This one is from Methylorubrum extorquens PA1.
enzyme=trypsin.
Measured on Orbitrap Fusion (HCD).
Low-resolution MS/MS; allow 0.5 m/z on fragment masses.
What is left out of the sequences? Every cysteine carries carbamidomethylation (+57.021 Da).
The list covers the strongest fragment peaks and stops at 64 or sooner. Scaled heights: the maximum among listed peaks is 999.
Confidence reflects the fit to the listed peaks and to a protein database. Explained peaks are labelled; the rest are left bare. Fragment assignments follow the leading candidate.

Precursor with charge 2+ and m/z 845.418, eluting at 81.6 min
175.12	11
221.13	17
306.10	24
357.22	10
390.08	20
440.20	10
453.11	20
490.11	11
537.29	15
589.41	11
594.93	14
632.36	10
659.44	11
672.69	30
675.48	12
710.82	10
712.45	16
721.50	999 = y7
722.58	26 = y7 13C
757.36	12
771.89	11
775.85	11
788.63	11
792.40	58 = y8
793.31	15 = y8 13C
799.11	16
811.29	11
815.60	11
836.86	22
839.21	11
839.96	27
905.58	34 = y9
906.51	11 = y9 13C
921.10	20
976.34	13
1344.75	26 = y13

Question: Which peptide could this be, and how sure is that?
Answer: FTPPDNLLAMAESGAR
Estimated confidence: 99%
Could also be: none

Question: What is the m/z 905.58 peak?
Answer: m/z 905.58 corresponds to y9, i.e. the last 9 residues (LAMAESGAR), charge 1+.

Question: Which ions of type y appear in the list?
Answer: y7, y8, y9 and y13.

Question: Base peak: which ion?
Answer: Peak m/z 721.50 -> y7: the last 7 residues (MAESGAR), charge 1+.

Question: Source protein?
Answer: enoyl-CoA hydratase (TK0001_2491, A0A2N9AP60), residues 709 to 724.